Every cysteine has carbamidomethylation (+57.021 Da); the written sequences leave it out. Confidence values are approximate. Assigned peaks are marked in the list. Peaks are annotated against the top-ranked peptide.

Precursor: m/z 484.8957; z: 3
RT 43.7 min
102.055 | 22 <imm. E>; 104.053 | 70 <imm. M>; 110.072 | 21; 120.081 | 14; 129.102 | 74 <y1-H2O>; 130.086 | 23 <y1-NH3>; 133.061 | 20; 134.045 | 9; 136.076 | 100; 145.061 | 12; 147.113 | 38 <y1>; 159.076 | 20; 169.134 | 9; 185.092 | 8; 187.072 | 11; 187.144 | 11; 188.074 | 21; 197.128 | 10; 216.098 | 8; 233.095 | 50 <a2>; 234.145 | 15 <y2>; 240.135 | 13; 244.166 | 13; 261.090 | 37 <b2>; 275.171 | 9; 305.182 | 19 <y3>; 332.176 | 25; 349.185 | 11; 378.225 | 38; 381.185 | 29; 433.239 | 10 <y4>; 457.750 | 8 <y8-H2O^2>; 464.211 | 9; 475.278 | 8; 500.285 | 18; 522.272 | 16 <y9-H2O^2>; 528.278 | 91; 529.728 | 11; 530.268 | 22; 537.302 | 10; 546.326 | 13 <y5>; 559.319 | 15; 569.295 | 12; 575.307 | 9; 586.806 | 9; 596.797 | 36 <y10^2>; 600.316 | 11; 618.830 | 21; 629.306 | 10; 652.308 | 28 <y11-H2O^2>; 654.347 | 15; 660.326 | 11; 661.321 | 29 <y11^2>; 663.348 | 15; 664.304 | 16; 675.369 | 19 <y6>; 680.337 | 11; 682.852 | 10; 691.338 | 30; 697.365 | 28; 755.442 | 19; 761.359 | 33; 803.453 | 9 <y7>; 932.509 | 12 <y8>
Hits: {"MEMEEKELQASK": "secure, 99%"}
PTMs: none | Molecular formula: C59H101N15O23S2 | Calculated mass: 1451.6636 Da | Mass error: +1.1 ppm | Cleavages seen: 10 of 11 | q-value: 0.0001 | Protein: Dedicator of cytokinesis protein 5 (DOCK5, Q9H7D0) | Position in protein: 593-604

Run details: Sample origin: Homo sapiens. Conditions of this sample: material: brain; extract: sarkosyl-insoluble fraction; method: label-free LC-MS/MS, Q Exactive Plus. The proteins were cleaved with trypsin. Fragmented using HCD.